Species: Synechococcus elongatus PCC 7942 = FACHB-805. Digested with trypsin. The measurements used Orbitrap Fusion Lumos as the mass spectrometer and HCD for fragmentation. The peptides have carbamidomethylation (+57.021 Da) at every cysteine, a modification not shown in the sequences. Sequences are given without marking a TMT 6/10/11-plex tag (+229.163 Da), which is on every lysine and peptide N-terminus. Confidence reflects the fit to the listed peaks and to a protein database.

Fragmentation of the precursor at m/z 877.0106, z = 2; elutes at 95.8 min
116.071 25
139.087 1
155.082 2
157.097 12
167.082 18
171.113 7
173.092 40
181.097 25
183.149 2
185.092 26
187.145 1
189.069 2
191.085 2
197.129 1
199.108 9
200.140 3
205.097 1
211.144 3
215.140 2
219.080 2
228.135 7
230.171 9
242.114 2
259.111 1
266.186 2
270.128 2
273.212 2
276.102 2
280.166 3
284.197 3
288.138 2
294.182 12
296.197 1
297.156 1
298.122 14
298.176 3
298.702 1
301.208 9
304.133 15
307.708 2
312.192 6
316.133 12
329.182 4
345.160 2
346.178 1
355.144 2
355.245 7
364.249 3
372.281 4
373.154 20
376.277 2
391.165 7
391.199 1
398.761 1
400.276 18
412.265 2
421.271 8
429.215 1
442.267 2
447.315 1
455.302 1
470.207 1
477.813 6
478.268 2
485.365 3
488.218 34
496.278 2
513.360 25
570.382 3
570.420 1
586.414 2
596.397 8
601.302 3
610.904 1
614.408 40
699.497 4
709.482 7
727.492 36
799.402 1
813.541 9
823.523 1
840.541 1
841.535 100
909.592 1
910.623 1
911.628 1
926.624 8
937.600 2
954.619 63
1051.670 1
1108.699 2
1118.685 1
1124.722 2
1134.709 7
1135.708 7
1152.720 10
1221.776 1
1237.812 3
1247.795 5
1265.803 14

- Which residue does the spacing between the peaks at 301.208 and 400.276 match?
  It works out to 99.068, which fits valine (V) (residue mass 99.068).

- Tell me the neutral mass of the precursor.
  1752.007 Da [(m/z − 1.00728) × 2].

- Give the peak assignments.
  841.535 -> b6, 954.619 -> b7, 614.408 -> b4, 173.092 -> y2, 727.492 -> b5, 488.218 -> y5, 185.092 -> internal-PS, 513.360 -> b3, 181.097 -> internal-PT-H2O, 116.071 -> y1, 373.154 -> y4-H2O, 167.082 -> internal-PS-H2O, 400.276 -> b2, 304.133 -> y3, 1265.803 -> b10, 298.122 -> internal-PSM-H2O, 316.133 -> internal-PSM, 294.182 -> internal-LPT-H2O, 157.097 -> internal-PS-CO, 1152.720 -> b9, 199.108 -> internal-PT, 301.208 -> b1, 813.541 -> a6, 230.171 -> intact tag, 926.624 -> a7, 596.397 -> b4-H2O, 171.113 -> internal-PT-CO, 1135.708 -> b9-H2O 13C, 709.482 -> b5-H2O, 1134.709 -> b9-H2O, 391.165 -> y4, 228.135 -> internal-LN, 312.192 -> internal-LPT, 1247.795 -> b10-H2O, 699.497 -> a5, 372.281 -> a2, 329.182 -> internal-TLN, 200.140 -> internal-LN-CO, 485.365 -> a3, 280.166 -> internal-LPS-H2O, 1237.812 -> a10, 601.302 -> y6, 298.176 -> internal-LPS, 211.144 -> internal-LP, 276.102 -> internal-SMG, 155.082 -> y2-H2O, 273.212 -> a1, 586.414 -> a4, 219.080 -> internal-SM, 1124.722 -> a9, 937.600 -> b7-NH3, 183.149 -> internal-LP-CO, 442.267 -> internal-LTLN, 496.278 -> internal-PTLPS, 189.069 -> internal-MG, 191.085 -> internal-SM-CO, 215.140 -> internal-LT, 470.207 -> y5-H2O, 823.523 -> b6-H2O, 799.402 -> y8, 429.215 -> internal-LPSM, 197.129 -> internal-LT-H2O, 187.145 -> internal-LT-CO, 1051.670 -> b8

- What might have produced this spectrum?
  AVLTLNLPTLPSMGP (confidence 0.99)